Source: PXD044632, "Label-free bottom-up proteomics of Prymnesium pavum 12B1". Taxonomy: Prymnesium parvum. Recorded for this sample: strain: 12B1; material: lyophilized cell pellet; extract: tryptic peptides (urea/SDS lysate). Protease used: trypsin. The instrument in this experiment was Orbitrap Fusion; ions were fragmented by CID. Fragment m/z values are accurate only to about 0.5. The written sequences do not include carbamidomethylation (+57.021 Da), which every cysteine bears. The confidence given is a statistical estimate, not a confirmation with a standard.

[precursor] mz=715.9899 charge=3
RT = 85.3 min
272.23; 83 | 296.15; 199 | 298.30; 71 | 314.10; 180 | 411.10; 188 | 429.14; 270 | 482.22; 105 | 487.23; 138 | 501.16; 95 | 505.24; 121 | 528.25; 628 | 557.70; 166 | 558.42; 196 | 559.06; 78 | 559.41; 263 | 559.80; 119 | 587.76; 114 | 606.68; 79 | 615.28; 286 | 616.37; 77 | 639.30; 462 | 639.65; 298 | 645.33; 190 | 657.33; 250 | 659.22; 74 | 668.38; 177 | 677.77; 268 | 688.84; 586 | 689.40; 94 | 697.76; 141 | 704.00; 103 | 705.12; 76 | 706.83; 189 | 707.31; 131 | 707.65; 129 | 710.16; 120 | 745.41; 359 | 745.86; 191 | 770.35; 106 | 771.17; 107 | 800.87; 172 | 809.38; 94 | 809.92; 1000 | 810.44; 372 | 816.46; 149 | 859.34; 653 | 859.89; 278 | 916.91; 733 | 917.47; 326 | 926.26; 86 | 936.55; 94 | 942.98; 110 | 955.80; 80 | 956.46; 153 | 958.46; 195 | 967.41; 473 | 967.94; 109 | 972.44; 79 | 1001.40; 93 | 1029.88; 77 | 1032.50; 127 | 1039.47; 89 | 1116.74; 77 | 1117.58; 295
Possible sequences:
1. DPTDVELFDIGQSNSEHSR (prob. 99%)
Calculated monoisotopic mass: 2144.9611 Da | Mass error: -6.1 ppm | Intensity explained: 57% | Bond coverage: 11 of 18 | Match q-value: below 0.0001 | Protein: phosphoribosylformylglycinamidine synthase (AB1Y20_008975, A0AB34K323) | Taxon: Prymnesium parvum | Measured neutral mass: 2144.948 Da | Stretches of unproven order: D1-P2, V5-E6, G11-Q12, S13-N14, S15-H17, S18-R19
Fragment matches:
- 296.15: b3-H2O
- 314.10: b3
- 429.14: b4
- 501.16: y9++
- 528.25: y4 or b5
- 557.70: y10++
- 615.28: y5
- 616.37: y5 M+1
- 639.30: b6-H2O
- 657.33: b6
- 688.84: y12++
- 710.16: prec-H2O+++
- 745.41: y13++
- 770.35: b7
- 800.87: b15-H2O++ or y14-H2O++
- 809.92: y14++ or b15++
- 816.46: y7
- 859.34: y15++
- 916.91: y16++
- 917.47: b8
- 942.98: b17++
- 967.41: y17++
- 1001.40: y9
- 1032.50: b9